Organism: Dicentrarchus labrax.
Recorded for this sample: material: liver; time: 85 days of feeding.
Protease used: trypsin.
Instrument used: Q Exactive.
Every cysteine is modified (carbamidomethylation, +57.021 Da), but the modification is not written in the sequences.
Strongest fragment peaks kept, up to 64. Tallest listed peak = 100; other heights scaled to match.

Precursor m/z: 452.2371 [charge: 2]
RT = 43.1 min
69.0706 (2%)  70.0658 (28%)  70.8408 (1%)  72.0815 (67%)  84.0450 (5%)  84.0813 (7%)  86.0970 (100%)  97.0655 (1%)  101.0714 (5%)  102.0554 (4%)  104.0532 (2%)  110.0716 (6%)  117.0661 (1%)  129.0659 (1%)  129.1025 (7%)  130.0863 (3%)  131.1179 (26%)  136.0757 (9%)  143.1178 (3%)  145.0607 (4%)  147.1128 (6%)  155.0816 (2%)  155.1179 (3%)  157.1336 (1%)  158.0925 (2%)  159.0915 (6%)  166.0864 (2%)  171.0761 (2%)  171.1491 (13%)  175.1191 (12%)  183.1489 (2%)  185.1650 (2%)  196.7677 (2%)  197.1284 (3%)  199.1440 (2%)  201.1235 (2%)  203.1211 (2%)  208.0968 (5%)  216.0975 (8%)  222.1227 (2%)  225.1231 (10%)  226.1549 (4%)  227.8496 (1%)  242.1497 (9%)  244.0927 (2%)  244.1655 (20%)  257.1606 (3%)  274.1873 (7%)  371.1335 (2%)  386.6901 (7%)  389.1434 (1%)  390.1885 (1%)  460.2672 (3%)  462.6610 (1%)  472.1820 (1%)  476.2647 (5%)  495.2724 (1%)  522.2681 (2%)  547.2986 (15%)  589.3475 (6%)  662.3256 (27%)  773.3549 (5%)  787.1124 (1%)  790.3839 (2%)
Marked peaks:
175.1191 y1
274.1873 y2
460.2672 y3
547.2986 y4
662.3256 y5
790.3839 y6
242.1497 b2
158.0925 y1-NH3
257.1606 y2-NH3
773.3549 y6-NH3
386.6901 y6-H2O²⁺
225.1231 b2-NH3
216.0975 int. QD-CO
244.0927 int. QD
371.1335 int. DSW-H2O
389.1434 int. DSW
72.0815 Imm-V
84.0450 Imm-Q-NH3
86.0970 Imm-L/I
101.0714 Imm-Q
159.0915 Imm-W
Candidate sequences:
* LQDSWVR | very strong
Modified residues: none; Calculated mass: 902.4610 Da; Explained intensity: 60%; Backbone bonds with an ion: 6 of 6; Protein match: Dimethylglycine dehydrogenase, mitochondrial (dmgdh, A0A8C4DC00); Residues: 325-331; Precursor neutral mass: 902.460 Da; Order not shown by the fragments: none